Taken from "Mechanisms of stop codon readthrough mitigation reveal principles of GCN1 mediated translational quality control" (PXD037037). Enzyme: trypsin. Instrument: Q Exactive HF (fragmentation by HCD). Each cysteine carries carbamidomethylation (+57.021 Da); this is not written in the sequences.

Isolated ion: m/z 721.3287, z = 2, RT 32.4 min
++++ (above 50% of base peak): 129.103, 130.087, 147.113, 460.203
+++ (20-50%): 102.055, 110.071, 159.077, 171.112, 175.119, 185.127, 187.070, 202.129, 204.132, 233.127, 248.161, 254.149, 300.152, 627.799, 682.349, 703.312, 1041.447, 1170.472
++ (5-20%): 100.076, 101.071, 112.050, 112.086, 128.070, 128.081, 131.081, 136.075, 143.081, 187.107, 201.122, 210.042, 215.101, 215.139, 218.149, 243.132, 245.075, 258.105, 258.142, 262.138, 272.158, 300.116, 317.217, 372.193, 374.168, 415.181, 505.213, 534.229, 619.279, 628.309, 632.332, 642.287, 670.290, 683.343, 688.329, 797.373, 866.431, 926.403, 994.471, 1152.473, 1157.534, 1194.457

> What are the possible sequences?
1. GTLEDEDYRDTK	confident

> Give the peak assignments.
y1+ = 147.11; y2+ = 248.16; y5+ = 682.35; y6+ = 797.37; y7+ = 926.40; y8+ = 1041.45; y9+ = 1170.47; y10++ = 642.29; b2+ = 159.08; b3+ = 272.16; y1-H2O+ = 129.10; y1-NH3+ = 130.09; y9-H2O+ = 1152.47; b3-H2O+ = 254.15; a2+ = 131.08; imm E = 102.06; imm R-NH3 = 112.09; imm Y = 136.08

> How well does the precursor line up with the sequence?
The calculated m/z equals 721.3257; accordingly, the error equals +4.1 ppm.

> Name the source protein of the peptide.
KIF-binding protein (CELE_F33C8.4, Q17680, Caenorhabditis elegans), residues 176 to 187.